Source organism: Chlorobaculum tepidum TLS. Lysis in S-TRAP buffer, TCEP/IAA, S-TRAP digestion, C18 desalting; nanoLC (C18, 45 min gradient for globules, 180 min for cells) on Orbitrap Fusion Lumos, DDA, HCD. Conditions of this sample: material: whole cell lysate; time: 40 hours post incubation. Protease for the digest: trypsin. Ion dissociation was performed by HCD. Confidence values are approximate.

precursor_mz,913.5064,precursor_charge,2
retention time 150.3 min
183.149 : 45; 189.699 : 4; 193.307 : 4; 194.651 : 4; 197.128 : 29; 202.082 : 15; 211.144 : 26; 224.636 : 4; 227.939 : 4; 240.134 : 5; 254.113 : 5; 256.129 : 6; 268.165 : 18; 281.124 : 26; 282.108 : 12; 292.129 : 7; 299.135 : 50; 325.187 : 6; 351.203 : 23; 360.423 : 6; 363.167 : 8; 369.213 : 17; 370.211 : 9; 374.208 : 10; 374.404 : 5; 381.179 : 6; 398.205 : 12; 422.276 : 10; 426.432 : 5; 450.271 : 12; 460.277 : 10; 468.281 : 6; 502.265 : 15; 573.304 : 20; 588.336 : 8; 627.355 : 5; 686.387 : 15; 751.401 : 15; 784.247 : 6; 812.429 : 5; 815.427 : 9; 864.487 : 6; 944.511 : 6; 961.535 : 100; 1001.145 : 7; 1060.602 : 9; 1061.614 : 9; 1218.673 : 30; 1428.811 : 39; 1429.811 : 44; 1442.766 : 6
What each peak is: y4+ = 460.277; y5+ = 588.336; y6+ = 751.401; y7+ = 864.487; y8+ = 961.535; y9+ = 1060.602; y11+ = 1218.673; y13+ = 1428.811; b2+ = 202.082; b3+ = 299.135; b4+ = 398.205; b3-H2O+ = 281.124; b3-NH3+ = 282.108; b4-NH3+ = 381.179; b10-H2O+ = 944.511; a4+ = 370.211; internal-PI-CO = 183.149; internal-PV = 197.128; internal-PI = 211.144; internal-PIG = 268.165; internal-YQ = 292.129; internal-YQA = 363.167; internal-PIGT = 369.213; internal-PLY = 374.208; internal-PIGTV = 468.281; internal-PLYQ = 502.265; internal-PLYQA = 573.304; internal-PLYQAL = 686.387; y9+ iso1 = 1061.614; y13+ iso1 = 1429.811
Proposed peptides:
1. NSPVPIGTVPLYQALEK (confidence 99%)
Modified residues: none | Calculated mass: 1824.9985 Da | Error: -0.2 ppm | Intensity explained: 81% | Bonds covered: 10 of 16 | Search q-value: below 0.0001 | Order taken from the database: N1-S2, P5-I6, G7-T8, A14-K17